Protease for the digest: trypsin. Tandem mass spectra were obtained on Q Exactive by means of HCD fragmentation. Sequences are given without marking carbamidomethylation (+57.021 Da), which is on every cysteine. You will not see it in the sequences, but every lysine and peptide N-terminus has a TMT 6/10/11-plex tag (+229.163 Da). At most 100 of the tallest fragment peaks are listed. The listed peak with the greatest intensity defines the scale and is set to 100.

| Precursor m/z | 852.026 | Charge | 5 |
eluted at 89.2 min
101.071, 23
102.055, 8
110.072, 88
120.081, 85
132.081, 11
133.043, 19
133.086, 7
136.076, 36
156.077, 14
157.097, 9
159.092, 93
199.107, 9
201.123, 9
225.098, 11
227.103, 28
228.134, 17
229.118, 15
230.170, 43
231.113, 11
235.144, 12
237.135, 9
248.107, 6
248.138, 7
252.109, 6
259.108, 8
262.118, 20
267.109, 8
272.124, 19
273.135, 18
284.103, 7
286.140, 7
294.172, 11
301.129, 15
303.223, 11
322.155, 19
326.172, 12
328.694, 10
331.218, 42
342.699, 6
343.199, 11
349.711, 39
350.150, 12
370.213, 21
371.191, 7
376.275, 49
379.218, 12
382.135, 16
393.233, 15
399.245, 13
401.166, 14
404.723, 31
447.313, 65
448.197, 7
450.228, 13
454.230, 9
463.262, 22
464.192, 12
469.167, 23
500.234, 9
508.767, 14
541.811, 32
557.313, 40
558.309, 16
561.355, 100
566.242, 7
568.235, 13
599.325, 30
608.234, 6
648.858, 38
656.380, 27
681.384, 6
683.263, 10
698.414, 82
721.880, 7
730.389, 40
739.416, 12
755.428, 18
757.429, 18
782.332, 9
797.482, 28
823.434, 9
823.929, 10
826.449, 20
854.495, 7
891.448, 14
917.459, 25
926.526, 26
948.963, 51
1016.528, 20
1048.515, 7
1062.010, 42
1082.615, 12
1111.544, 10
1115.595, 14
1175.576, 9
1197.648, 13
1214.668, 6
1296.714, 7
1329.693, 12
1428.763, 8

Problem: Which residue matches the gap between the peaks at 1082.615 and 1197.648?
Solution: A difference of 115.033 is observed; it matches aspartate (D), residue mass 115.027.

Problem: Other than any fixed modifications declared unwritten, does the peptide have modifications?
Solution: No modifications to list.

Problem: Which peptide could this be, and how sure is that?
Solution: TPEVTCVVVDVSHEDPEVQFNWYVDGVEVHNAK (99%)

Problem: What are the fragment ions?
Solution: 561.36 (y3) | 159.09 (immonium W) | 110.07 (immonium H) | 120.08 (immonium F) | 698.41 (y4) | 447.31 (y2) | 948.96 (b15++) | 376.28 (y1) | 230.17 (intact tag) | 331.22 (b1) | 1062.01 (b17++) | 557.31 (b3) | 730.39 (y11++) | 349.71 (y4++) | 648.86 (y10++) | 136.08 (immonium Y) | 541.81 (y8++) | 599.33 (y9++) | 797.48 (y5) | 227.10 (internal PE) | 656.38 (b4) | 926.53 (y6) | 917.46 (b6) | 469.17 (internal SHED) | 101.07 (immonium Q) | 1016.53 (b7) | 262.12 (internal FN) | 272.12 (internal VDG) | 133.04 (immonium C(cam)) | 322.16 (internal WY-CO) | 757.43 (b5) | 273.14 (internal NW-CO) | 228.13 (internal VQ) | 382.14 (internal HED) | 301.13 (internal NW) | 229.12 (internal EV) | 891.45 (b14++) | 401.17 (internal DGVE) | 1115.60 (b8) | 399.25 (y5++) | 1197.65 (y9) | 739.42 (b5-H2O) | 326.17 (internal PEV) | 1082.62 (y8) | 464.19 (internal NWY) | 1329.69 (b10) | 350.15 (internal WY) | 303.22 (a1) | 225.10 (internal SH) | 1111.54 (b18++) | 823.93 (y12++ 13C) | 454.23 (internal PEVQ) | 237.14 (internal VH) | 157.10 (internal GV) | 1175.58 (b19++) | 823.43 (y12++) | 199.11 (internal PE-CO) | 201.12 (internal VT) | 102.06 (immonium E) | 1428.76 (b11) | 267.11 (internal HE) | 371.19 (internal VDGV) | 721.88 (y11-NH3++) | 448.20 (internal FNW) | 286.14 (internal GVE) | 1296.71 (y10) | 681.38 (y4-NH3) | 1214.67 (b9) | 252.11 (internal HN)

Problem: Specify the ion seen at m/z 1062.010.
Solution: Ion: b17++. m/z: 1062.010. Corresponds to the first 17 residues (TPEVTCVVVDVSHEDPE), charge 2+.

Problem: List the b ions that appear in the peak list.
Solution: b1, b3, b4, b5, b6, b7, b8, b9, b10, b11, b14, b15, b17, b18 and b19.

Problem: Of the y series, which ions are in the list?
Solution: y1, y2, y3, y4, y5, y6, y8, y9, y10, y11 and y12.

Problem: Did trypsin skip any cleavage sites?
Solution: None present.